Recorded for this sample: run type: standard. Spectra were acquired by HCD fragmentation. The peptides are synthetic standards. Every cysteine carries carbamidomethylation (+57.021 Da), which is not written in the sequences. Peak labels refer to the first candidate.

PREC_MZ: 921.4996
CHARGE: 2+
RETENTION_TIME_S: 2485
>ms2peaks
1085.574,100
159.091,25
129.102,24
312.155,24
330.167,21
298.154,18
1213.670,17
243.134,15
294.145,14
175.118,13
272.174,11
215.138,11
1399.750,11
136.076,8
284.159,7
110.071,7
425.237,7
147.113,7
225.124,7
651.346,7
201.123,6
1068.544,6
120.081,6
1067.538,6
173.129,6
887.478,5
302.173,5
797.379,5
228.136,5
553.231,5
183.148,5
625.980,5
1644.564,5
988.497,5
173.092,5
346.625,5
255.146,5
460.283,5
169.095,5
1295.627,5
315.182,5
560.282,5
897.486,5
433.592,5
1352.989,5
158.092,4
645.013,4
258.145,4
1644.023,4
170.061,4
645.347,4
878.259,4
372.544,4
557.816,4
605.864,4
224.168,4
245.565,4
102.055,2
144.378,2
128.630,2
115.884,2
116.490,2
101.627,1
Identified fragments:
175.118 → y1 +R
272.174 → y2 +P
887.478 → y8
1085.574 → y10 +PT
1213.670 → y11 +K
1399.750 → y12 +W
243.134 → b2 +EL
330.167 → b3 +S
158.092 → y1-NH3
255.146 → y2-NH3
1068.544 → y10-NH3
225.124 → b2-H2O
312.155 → b3-H2O
425.237 → b4-H2O
102.055 → a1
215.138 → a2
302.173 → a3
169.095 → internal PA
173.129 → internal LS-CO
201.123 → internal LS
228.136 → internal NI
315.182 → internal WK
136.076 → imm Y
159.091 → imm W
Likeliest peptide: ELSLWKPTGPANIYPR (secure, 99%)
Calculated monoisotopic mass: 1840.9836 Da; Error: +0.6 ppm; Explained intensity: 60%; Cleavages seen: 8 of 15